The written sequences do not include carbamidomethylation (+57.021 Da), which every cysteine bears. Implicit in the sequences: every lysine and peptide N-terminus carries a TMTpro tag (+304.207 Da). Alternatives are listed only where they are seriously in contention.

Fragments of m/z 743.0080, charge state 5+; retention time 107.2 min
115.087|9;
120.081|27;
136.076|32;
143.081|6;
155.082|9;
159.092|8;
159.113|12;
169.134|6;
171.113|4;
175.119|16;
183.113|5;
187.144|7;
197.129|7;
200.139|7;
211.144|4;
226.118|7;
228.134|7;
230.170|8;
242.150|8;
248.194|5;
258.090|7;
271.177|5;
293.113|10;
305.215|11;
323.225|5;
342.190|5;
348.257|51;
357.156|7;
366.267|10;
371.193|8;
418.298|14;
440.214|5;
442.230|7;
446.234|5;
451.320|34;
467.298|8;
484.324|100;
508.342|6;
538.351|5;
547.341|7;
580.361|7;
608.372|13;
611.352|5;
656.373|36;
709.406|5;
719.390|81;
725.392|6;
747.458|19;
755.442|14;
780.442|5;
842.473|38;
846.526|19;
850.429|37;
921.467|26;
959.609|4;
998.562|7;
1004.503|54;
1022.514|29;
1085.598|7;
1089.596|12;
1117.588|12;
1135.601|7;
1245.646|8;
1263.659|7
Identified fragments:
* 305.22 = whole tag
* 418.30 = b1
* 451.32 = y1
* 580.36 = y2
* 709.41 = y3
* 747.46 = b4
* 780.44 = y4
* 846.53 = b5
* 959.61 = b6
Top hit: LISEVIGESLGIPM(ox)SVLMGANIASEVAEEK 45% / LISEVIGESLGIPMSVLM(ox)GANIASEVAEEK 45%
Neutral mass: 3710.004 Da

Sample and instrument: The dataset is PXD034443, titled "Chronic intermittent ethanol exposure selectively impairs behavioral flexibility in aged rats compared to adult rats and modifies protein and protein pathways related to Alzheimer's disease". The sample under study is from Rattus norvegicus. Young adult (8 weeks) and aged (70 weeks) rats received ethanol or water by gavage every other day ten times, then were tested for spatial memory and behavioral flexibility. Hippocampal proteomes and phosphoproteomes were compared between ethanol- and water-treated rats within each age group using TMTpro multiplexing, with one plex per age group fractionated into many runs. The sample: material: hippocampus; time: young adult (8 weeks old at start); tmt mix: ethanol gavage and water gavage rats; fraction: 14. Digestion enzyme: trypsin. Spectrometer: Q Exactive HF.